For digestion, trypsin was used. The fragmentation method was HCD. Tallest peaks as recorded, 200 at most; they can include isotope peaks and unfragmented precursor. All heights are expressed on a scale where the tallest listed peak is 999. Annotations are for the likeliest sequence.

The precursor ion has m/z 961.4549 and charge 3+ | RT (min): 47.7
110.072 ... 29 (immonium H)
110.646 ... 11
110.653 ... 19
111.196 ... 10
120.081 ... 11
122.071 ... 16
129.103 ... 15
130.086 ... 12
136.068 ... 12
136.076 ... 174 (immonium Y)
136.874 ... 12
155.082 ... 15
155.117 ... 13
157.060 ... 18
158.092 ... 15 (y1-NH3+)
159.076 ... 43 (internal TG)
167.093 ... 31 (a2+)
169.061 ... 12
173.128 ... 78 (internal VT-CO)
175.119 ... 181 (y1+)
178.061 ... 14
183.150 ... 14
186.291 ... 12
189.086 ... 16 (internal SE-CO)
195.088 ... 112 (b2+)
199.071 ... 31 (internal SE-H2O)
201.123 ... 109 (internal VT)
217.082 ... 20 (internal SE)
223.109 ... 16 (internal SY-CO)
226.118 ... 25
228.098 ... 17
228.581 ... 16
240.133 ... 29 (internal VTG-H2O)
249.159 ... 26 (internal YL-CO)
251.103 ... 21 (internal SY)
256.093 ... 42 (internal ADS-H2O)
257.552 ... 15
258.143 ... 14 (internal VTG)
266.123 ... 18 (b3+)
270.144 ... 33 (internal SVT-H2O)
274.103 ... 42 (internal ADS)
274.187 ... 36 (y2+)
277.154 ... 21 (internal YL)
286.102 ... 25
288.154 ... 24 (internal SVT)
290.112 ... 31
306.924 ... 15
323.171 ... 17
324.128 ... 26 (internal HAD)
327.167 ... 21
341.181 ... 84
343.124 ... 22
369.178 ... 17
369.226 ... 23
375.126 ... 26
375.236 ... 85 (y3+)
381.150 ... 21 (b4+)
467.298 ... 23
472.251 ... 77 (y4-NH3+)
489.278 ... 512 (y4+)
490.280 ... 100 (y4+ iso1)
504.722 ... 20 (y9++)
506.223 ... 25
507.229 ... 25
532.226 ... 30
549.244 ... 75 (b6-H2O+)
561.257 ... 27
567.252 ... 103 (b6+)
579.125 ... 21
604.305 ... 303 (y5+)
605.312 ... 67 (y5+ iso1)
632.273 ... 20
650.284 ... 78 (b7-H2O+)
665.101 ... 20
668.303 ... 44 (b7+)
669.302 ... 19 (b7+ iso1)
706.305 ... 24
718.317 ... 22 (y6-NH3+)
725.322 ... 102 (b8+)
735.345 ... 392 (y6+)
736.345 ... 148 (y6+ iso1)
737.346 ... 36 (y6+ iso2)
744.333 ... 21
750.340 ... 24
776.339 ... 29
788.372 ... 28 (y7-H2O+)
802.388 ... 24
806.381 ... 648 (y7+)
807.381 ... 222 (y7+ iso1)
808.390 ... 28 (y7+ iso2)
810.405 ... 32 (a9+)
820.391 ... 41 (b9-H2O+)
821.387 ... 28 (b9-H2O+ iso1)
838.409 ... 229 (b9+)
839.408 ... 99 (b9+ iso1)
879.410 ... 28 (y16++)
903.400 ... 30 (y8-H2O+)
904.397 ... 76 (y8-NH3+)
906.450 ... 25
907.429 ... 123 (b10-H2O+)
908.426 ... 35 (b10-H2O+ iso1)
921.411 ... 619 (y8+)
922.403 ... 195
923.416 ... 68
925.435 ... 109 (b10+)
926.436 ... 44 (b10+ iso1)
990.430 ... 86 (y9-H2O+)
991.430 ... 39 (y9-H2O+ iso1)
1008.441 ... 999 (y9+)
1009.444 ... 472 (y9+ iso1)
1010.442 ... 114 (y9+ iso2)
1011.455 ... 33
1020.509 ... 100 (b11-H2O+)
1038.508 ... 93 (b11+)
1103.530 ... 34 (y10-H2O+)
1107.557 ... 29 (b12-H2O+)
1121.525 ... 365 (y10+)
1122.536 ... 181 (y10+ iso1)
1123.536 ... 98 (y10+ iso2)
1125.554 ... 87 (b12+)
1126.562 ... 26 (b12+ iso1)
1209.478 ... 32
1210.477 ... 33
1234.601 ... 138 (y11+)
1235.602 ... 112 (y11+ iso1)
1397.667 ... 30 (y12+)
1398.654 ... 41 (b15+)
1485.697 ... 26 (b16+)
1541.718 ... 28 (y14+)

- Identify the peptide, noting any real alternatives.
  GHADSVTGLSLSSEGSYLLSN(+0.98)AMDNTVR [confident]